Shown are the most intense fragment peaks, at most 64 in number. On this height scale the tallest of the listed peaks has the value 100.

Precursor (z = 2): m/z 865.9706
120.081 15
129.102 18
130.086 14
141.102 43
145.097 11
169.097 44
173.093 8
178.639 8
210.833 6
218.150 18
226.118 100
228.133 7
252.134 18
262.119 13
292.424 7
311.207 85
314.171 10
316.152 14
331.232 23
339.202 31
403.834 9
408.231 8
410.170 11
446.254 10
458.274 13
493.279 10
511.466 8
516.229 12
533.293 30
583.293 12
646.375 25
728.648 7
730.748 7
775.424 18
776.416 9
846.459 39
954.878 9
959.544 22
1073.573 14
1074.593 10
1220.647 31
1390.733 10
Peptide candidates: {"ATPAGIFNLAEISDLAK": "99%"}
Mods: none
Monoisotopic mass: 1729.9251 Da
Matched intensity: 60%
Bond coverage: 12 of 16
Observed mass: 1729.927 Da
Residues whose order the peaks leave open: A1-T2, P3-A4, G5-I6, A16-K17
Explained peaks:
m/z 218.150: y2
m/z 331.232: y3
m/z 446.254: y4
m/z 533.293: y5
m/z 646.375: y6
m/z 775.424: y7
m/z 846.459: y8
m/z 959.544: y9
m/z 1073.573: y10
m/z 1220.647: y11
m/z 1390.733: y13
m/z 173.093: b2
m/z 129.102: y1-H2O
m/z 130.086: y1-NH3
m/z 252.134: b3-H2O
m/z 493.279: b6-H2O
m/z 145.097: a2
m/z 226.118: int(PAG)
m/z 314.171: int(LAE)
m/z 316.152: int(ISD)
m/z 339.202: int(PAGI)
m/z 120.081: imm. F

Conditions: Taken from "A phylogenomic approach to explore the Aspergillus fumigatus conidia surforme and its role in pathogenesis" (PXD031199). Experimental condition: material: conidial surface peptides (trypsin shaving); medium: potato dextrose agar. The protease here was trypsin. Recorded on Q Exactive HF.